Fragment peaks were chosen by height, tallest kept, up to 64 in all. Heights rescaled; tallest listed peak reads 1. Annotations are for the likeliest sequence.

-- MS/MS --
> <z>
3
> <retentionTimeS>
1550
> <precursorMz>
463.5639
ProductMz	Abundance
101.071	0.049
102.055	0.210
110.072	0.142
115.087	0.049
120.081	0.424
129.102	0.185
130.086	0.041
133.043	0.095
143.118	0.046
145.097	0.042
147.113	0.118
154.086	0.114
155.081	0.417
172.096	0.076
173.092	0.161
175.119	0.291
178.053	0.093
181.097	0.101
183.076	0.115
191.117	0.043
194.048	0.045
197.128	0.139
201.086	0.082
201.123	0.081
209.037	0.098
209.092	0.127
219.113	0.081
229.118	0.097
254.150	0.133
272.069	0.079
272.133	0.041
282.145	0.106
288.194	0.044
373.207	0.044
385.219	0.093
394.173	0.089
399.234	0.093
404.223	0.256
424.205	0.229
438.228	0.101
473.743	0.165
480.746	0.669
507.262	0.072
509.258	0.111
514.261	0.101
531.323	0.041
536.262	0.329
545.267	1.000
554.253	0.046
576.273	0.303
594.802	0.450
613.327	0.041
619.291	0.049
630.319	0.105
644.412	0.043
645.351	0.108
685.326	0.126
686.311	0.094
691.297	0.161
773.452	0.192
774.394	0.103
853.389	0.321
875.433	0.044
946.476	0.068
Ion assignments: 545.267 y9++, 480.746 y8++, 594.802 y10++, 536.262 y9-H2O++, 576.273 y5, 175.119 y1, 404.223 y3, 424.205 y7++, 102.055 a1, 691.297 y6, 173.092 a2, 183.076 b2-H2O, 282.145 b3-H2O, 630.319 y11++, 514.261 ELRD internal, 229.118 VE internal, 399.234 ELR internal, 385.219 LRD internal, 201.086 b2, 201.123 VE-CO internal, 101.071 immonium Q, 272.133 RD internal
Likeliest peptide: EAVELRDGDQTR
Confidence in the match: confident, 99%
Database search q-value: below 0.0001
Order not shown by the fragments: G8-D9, Q10-T11
Probably mixed in: EPFAATEGSKPEK, 3+, precursor 464.23. Ions: 147.113 y1, 373.207 y3, 645.351 y6, 774.394 y7, 946.476 y9

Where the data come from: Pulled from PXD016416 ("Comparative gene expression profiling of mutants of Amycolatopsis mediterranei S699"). The sample was prepared from Amycolatopsis mediterranei S699. Conditions of this sample: material: cells. The protein sample was treated with trypsin for digestion. Data were collected on Q Exactive.